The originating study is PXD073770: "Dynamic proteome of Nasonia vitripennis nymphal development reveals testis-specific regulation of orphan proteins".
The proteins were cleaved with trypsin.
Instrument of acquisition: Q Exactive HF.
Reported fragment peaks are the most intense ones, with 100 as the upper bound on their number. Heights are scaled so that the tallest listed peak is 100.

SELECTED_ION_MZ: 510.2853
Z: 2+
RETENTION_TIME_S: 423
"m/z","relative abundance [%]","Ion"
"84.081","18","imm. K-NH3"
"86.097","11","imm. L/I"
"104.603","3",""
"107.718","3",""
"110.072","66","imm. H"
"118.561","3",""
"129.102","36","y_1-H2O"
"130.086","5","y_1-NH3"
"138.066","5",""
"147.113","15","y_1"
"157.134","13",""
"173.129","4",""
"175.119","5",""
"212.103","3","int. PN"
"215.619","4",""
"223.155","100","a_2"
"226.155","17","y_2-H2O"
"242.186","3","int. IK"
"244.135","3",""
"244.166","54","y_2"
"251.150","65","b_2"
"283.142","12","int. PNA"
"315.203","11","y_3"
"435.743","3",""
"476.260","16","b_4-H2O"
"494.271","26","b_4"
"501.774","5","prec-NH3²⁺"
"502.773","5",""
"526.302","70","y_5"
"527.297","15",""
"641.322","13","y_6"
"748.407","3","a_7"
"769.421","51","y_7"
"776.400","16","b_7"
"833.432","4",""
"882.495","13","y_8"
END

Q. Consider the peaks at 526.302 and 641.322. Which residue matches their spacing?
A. The residue matching the gap of 115.020 is aspartate (D), residue mass 115.027.

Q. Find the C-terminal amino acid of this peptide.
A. Lysine, i.e. K.

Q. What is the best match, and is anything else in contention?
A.
1) HIKDPNAPK, 0.99

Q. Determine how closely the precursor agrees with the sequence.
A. The m/z calculates to 510.2853, so the error is +0.1 ppm.

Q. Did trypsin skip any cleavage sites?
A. 1 missed, following K3.

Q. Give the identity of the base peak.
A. The ion at m/z 223.155 is a_2, corresponding to the first 2 residues (HI), charge 1+, minus CO.

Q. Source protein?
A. HMG box domain-containing protein (A0A7M7QCE3), residues 335 to 343; number of other genes with the same peptide: 1.